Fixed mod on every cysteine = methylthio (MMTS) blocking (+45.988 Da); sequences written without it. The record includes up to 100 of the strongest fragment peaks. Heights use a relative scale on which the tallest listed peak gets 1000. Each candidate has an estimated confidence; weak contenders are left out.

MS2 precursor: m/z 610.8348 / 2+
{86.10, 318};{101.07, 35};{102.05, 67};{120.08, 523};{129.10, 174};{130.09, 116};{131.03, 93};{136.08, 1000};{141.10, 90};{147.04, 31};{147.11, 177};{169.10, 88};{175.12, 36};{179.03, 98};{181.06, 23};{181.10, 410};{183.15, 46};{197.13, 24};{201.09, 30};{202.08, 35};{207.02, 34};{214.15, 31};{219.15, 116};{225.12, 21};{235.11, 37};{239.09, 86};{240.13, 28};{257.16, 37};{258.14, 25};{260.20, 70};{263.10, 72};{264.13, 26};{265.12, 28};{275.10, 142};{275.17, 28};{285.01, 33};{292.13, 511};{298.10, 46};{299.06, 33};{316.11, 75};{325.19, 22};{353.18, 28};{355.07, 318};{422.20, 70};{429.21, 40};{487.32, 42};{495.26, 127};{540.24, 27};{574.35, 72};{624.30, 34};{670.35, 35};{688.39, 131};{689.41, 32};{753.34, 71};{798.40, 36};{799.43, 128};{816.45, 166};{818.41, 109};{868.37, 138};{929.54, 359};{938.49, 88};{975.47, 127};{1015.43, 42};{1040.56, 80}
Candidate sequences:
1) YQIQNSNLIK, 99%
Modifications: none
Theoretical neutral mass: 1219.6561 Da
Precursor error: -0.9 ppm
Matched intensity: 50%
Backbone bonds with an ion: 7 of 9
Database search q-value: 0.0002
Protein match: mRNA 3'-end-processing protein RNA14 (RNA14, P25298)
Protein's organism: Saccharomyces cerevisiae
Measured neutral mass: 1219.655 Da
Stretches of unproven order: Y1-Q2, N7-L8
Marked peaks: 86.10 imm(L/I), 101.07 imm(Q), 129.10 y1-H2O, 130.09 y1-NH3, 136.08 imm(Y), 147.11 y1, 202.08 int. NS, 260.20 y2, 264.13 a2, 275.10 b2-NH3, 292.13 b2, 429.21 int. NSNL, 487.32 y4, 574.35 y5, 688.39 y6, 799.43 y7-NH3, 816.45 y7, 929.54 y8, 1040.56 y9-NH3

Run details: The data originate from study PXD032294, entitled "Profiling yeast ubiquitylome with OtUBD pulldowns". The sample is from Saccharomyces cerevisiae. Recorded for this sample: material: whole cell lysate, affinity pulldown eluate; medium: YPD; time: mid-exponential phase. Protein digestion was performed with trypsin. MS/MS acquired on Q Exactive.